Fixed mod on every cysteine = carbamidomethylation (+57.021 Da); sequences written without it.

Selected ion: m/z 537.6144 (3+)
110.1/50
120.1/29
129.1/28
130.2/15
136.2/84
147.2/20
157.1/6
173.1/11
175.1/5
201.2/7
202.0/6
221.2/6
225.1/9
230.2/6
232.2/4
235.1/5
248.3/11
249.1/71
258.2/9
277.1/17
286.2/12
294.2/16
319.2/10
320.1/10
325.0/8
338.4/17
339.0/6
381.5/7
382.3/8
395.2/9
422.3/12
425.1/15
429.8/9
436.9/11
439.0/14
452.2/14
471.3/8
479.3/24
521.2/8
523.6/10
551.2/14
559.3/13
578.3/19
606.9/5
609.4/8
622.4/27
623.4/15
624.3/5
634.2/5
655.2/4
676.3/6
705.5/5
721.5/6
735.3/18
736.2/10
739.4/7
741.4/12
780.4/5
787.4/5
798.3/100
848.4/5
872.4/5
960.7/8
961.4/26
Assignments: 147.2 = y1 | 294.2 = y2 | 422.3 = y4 | 551.2 = y5 | 622.4 = y6 | 872.4 = y8 | 436.9 = y8 2+ | 201.2 = b2 | 452.2 = b4 | 739.4 = b7 | 439.0 = b8 2+ | 129.1 = y1-H2O | 521.2 = b5-H2O | 429.8 = b8-H2O 2+ | 173.1 = a2 | 471.3 = y9-H2O 2+ or y13 3+ | 110.1 = H immonium | 120.1 = F immonium
Likeliest peptide: LSHNSISHIAEGAFK
Chance of being right: 99%
Monoisotopic mass: 1609.8213 Da
Explained intensity: 30%
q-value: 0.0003
Residues whose order the peaks leave open: L1-S2, H3-N4, S5-S7, G12-A13

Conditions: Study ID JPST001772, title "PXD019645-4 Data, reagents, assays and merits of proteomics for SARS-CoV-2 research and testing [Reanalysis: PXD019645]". Digestion was done with trypsin. Measurements were performed with Orbitrap Fusion Lumos as the instrument. Fragment m/z values are accurate only to about 0.5.